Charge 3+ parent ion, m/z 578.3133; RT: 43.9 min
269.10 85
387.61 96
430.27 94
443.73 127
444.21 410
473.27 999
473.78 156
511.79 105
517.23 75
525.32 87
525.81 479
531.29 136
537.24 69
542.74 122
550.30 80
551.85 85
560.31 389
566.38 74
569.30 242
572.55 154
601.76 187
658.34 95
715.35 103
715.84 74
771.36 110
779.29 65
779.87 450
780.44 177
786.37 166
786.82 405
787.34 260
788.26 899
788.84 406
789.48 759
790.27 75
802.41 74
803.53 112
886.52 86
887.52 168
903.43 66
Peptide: [+304.2071]-RQQLDQELNER (99%)
Modified residues: a TMTpro tag on the N-terminus
Formula: C65[13C]7H122N22[15N]2O25
Error: -0.4 ppm
Intensity explained: 34%
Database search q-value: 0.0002
Protein match: Putative M protein (KY5_5515c, A0A291QGF4)
Protein's organism: Streptomyces formicae
Observed mass: 1731.918 Da
Fragment annotation:
269.10 85 unassigned
387.61 96 unassigned
430.27 94 unassigned
443.73 127 unassigned
444.21 410 unassigned
473.27 999 b5(2+)
473.78 156 unassigned
511.79 105 unassigned
517.23 75 unassigned
525.32 87 unassigned
525.81 479 unassigned
531.29 136 y4
537.24 69 b6(2+)
542.74 122 unassigned
550.30 80 unassigned
551.85 85 unassigned
560.31 389 unassigned
566.38 74 unassigned
569.30 242 unassigned
572.55 154 unassigned
601.76 187 b7(2+)
658.34 95 b8(2+)
715.35 103 b9(2+)
715.84 74 unassigned
771.36 110 unassigned
779.29 65 unassigned
779.87 450 b10(2+)
780.44 177 unassigned
786.37 166 unassigned
786.82 405 unassigned
787.34 260 unassigned
788.26 899 y6
788.84 406 unassigned
789.48 759 unassigned
790.27 75 unassigned
802.41 74 unassigned
803.53 112 unassigned
886.52 86 unassigned
887.52 168 unassigned
903.43 66 y7

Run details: The origin of the sample is Streptomyces formicae. Sample conditions: material: whole-cell biomass; medium: SFM agar; time: 5 days growth. Digestion enzyme: trypsin. Instrument: Orbitrap Eclipse (fragmentation by CID). Fragment masses are of low resolution, good to about 0.5 m/z.